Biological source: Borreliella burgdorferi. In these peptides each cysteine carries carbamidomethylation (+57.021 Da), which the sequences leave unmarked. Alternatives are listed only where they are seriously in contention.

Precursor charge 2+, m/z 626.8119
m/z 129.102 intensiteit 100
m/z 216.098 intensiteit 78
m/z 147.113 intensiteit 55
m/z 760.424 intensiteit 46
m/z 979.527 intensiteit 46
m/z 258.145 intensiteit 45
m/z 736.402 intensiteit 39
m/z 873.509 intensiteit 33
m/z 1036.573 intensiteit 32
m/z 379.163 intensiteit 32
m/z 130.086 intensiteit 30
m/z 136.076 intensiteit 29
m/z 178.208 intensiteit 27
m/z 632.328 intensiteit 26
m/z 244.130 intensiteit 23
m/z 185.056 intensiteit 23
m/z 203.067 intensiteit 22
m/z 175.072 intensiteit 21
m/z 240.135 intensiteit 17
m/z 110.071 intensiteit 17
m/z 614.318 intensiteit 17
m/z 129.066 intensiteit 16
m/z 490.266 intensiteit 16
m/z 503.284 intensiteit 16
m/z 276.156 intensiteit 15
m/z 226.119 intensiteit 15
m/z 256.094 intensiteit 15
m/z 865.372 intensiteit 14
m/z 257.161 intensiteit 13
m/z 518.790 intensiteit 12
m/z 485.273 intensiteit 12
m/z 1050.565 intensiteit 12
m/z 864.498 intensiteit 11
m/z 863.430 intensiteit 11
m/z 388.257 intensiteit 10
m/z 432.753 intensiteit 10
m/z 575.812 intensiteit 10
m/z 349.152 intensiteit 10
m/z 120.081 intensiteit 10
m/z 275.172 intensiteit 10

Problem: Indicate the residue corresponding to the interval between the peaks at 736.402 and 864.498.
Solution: The match is lysine (K): gap 128.096, residue mass 128.095.

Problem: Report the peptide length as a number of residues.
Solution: It contains 11 residues.

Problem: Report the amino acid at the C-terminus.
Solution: Lysine [K].

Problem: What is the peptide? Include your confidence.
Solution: DSAN(deam)KSNFLQK
Chance of being right: 0.99
Next best: none

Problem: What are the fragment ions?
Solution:
120.081: imm F
129.102: y1-H2O
130.086: y1-NH3
147.113: y1
175.072: a2
185.056: b2-H2O
203.067: b2
244.130: internal N(deam)K
256.094: b3-H2O
257.161: y2-H2O
258.145: y2-NH3
275.172: y2
349.152: internal SNF
388.257: y3
432.753: y7(2+)
490.266: y8(2+)
736.402: y6
864.498: y7
865.372: b8
979.527: y8
1050.565: y9